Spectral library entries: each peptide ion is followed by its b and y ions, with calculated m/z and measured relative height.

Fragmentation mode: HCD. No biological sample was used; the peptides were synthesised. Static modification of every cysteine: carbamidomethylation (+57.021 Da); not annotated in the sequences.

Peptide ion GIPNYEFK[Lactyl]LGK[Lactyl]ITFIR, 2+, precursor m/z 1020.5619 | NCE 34
171.11 3 b2
175.12 21 y1
268.17 2 b3
288.20 7 y2
435.27 9 y3
536.32 25 y4
545.27 1 b5
649.40 17 y5
849.52 14 y6
906.54 100 y7
935.51 3 y14^2
1019.62 82 y8
1219.74 55 y9
1366.81 74 y10
1495.85 44 y11
1658.92 24 y12
1772.96 11 y13
1870.01 4 y14

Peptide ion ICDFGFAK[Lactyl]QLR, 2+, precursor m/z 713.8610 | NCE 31
175.12 28 y1
274.12 1 b2
288.20 15 y2
389.15 1 b3
416.26 20 y3
417.75 2 y6^2
446.26 1 y7^2
519.79 3 y8^2
570.26 1 b9^2
577.30 1 y9^2
593.24 3 b5
616.38 28 y4
626.81 1 b10^2
687.41 54 y5
811.34 1 b7
834.48 33 y6
891.50 97 y7
1011.46 1 b8
1038.57 63 y8
1153.60 100 y9

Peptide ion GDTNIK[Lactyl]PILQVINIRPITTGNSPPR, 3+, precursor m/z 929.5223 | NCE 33
173.06 1 b2
175.12 1 y1
272.17 1 y2
274.10 2 b3
369.22 2 y3
388.15 4 b4
456.26 1 y4
501.23 7 b5
570.30 1 y5
598.33 1 y11^2
627.32 1 y6
654.87 1 y12^2
701.35 4 b6
711.89 2 y13^2
728.37 1 y7
768.44 2 y14^2
798.40 1 b7
817.97 3 y15^2
829.42 1 y8
882.00 5 y16^2
938.54 6 y17^2
995.08 3 y18^2
1030.10 1 b18^2
1039.55 4 y10
1043.61 100 y19^2
1143.67 36 y20^2
1195.65 1 y11
1200.21 5 y21^2
1257.23 1 y22^2
1308.74 1 y12

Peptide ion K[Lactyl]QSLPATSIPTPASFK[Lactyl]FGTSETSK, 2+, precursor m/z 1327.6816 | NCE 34
147.11 7 y1
329.18 82 b2
416.21 59 b3
529.30 15 b4
551.27 7 y5
709.34 27 y7
729.86 9 y13^2
856.40 32 y8
1056.52 20 y9
1203.59 13 y10
1290.62 17 y11
1458.71 47 y13
1559.76 12 y14
1656.81 100 y15
1769.90 7 y16
1856.93 8 y17